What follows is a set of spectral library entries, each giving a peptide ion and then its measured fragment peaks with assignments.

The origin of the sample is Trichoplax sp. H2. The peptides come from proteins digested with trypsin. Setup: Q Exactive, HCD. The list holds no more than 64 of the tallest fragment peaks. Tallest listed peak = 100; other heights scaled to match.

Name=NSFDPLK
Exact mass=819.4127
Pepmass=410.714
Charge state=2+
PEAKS
1) 60.045 (27) imm(S)
2) 69.071 (2)
3) 70.029 (2)
4) 70.066 (22) imm(P)
5) 72.081 (35)
6) 72.184 (2)
7) 74.061 (2)
8) 74.613 (1)
9) 84.081 (20) imm(K-NH3)
10) 86.097 (100) imm(L/I)
11) 96.061 (1)
12) 96.755 (9)
13) 101.107 (1) imm(K)
14) 102.056 (2)
15) 105.066 (2)
16) 108.694 (1)
17) 115.050 (6)
18) 120.072 (2)
19) 120.081 (57) imm(F)
20) 129.102 (25) y1-H2O
21) 130.086 (9) y1-NH3
22) 136.076 (14)
23) 144.586 (1)
24) 147.113 (17) y1
25) 157.061 (7)
26) 157.133 (18)
27) 167.044 (2)
28) 171.149 (2)
29) 173.128 (6)
30) 175.119 (8)
31) 180.102 (7)
32) 180.220 (1)
33) 185.055 (7) b2-NH3
34) 185.128 (6)
35) 185.165 (8)
36) 187.144 (2)
37) 197.128 (2)
38) 199.180 (3)
39) 201.123 (6)
40) 202.082 (23) b2
41) 204.134 (1)
42) 213.086 (3) int(DP)
43) 215.138 (2)
44) 222.521 (1)
45) 233.165 (3)
46) 234.124 (2)
47) 235.144 (6)
48) 244.165 (2)
49) 260.196 (21) y2
50) 261.156 (2)
51) 304.129 (2)
52) 336.473 (1)
53) 344.180 (2)
54) 357.695 (1)
55) 360.153 (2) int(FDP)
56) 363.218 (2)
57) 375.223 (2)
58) 379.225 (3)
59) 408.220 (2)
60) 472.276 (12) y4
61) 507.295 (2)
62) 559.344 (3)
63) 619.352 (2)
64) 783.317 (2)
//
Confidence: fairly high, 90%

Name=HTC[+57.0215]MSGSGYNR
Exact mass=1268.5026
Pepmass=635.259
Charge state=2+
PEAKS
1) 88.505 (2)
2) 93.046 (2)
3) 96.754 (9)
4) 96.761 (4)
5) 110.072 (100) imm(H)
6) 114.105 (2)
7) 119.081 (2)
8) 127.515 (2)
9) 129.102 (2)
10) 156.076 (3)
11) 158.093 (2) y1-NH3
12) 166.097 (3)
13) 175.119 (9) y1
14) 195.088 (14)
15) 211.119 (3) a2
16) 219.621 (2)
17) 239.113 (32) b2
18) 246.099 (2)
19) 471.430 (2)
20) 626.250 (24) precursor-H2O^2
21) 653.298 (2) y6
22) 723.305 (2) y7-NH3
23) 740.329 (12) y7
24) 871.367 (11) y8
25) 872.383 (3)
26) 1031.406 (22) y9
27) 1132.452 (13) y10
28) 1142.426 (3)
//
Confidence: high, 99%